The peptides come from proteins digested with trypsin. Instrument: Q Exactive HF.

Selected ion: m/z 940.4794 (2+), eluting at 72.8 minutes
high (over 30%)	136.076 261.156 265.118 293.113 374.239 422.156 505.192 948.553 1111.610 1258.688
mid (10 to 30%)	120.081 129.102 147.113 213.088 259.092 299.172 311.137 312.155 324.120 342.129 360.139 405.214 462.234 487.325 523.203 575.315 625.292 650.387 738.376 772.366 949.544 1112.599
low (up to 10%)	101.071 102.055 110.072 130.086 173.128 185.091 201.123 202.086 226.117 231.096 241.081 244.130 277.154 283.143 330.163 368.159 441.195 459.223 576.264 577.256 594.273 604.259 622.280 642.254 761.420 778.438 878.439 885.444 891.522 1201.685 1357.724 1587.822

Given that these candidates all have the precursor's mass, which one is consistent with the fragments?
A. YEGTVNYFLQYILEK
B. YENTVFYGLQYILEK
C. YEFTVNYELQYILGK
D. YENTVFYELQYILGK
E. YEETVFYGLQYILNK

The peptide is YEETVFYGLQYILNK (E).

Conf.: very strong, 99%
Ion assignments: {"293.113": "b(2)", "136.076": "imm. Y", "265.118": "a(2)", "1258.688": "y(10)", "505.192": "b(4)-H2O", "261.156": "y(2)", "374.239": "y(3)", "948.553": "y(8)", "422.156": "b(3)", "1111.610": "y(9)", "487.325": "y(4)", "462.234": "internal YGLQ", "650.387": "y(5)", "342.129": "internal EET-H2O", "129.102": "y(1)-H2O", "213.088": "internal ET-H2O", "120.081": "imm. F", "299.172": "internal GLQ", "523.203": "b(4)", "312.155": "internal ETV-H2O", "405.214": "internal LQY", "147.113": "y(1)", "259.092": "internal EE", "360.139": "internal EET", "311.137": "internal FY", "604.259": "b(5)-H2O", "778.438": "y(6)", "283.143": "internal FY-CO", "201.123": "internal TV", "761.420": "y(6)-NH3", "102.055": "imm. E", "330.163": "internal ETV", "231.096": "internal ET", "130.086": "y(1)-NH3", "277.154": "internal YI", "241.081": "internal EE-H2O", "594.273": "a(5)", "622.280": "b(5)", "101.071": "imm. Q", "244.130": "y(2)-NH3", "891.522": "y(7)", "173.128": "internal TV-CO", "368.159": "internal FYG", "1587.822": "y(13)"}